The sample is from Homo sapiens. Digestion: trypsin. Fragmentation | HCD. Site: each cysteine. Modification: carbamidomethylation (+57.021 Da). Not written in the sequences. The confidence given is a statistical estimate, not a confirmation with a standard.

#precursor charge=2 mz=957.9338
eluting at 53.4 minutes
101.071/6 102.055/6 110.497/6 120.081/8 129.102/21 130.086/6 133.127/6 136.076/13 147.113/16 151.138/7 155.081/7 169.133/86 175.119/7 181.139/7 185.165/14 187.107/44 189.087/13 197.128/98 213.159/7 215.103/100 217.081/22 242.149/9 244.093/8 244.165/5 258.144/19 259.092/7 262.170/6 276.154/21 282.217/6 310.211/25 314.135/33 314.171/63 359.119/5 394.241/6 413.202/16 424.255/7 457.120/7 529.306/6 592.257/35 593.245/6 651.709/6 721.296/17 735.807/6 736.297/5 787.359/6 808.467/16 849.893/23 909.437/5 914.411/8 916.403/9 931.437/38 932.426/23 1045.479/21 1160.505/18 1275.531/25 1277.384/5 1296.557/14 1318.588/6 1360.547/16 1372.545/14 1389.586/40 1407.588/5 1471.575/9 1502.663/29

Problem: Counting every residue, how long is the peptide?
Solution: The peptide is 17 residues long.

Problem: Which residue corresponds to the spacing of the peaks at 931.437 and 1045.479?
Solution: Spacing 114.042 -> asparagine (N), residue mass 114.043.

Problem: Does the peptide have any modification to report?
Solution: Yes, it bears deamidation on N7.

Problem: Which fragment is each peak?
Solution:
- 102.055: imm. E
- 129.102: y1-H2O
- 130.086: y1-NH3
- 147.113: y1
- 189.087: a2
- 217.081: b2
- 258.144: y2-H2O
- 276.154: y2
- 310.211: PVI internal
- 314.135: b3
- 359.119: NDE internal
- 413.202: b4
- 424.255: PVIN internal
- 592.257: y5
- 721.296: y6
- 849.893: y15^2+
- 914.411: y16^2+
- 931.437: y8
- 1045.479: y9
- 1160.505: y10
- 1275.531: y11
- 1372.545: y12-NH3
- 1389.586: y12
- 1502.663: y13

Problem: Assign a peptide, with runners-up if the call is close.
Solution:
1) SEPVINN(deam)DNPLESNDEK: 98%

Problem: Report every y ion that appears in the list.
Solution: y1, y2, y5, y6, y8, y9, y10, y11, y12, y13, y15 and y16.

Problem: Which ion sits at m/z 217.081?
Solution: m/z: 217.081 | Ion: b2 | Description: the first 2 residues (SE), charge 1+

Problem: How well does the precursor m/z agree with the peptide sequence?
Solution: Against the calculated m/z of 957.9318, the error is +2.1 ppm.

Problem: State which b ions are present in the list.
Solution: b2, b3 and b4.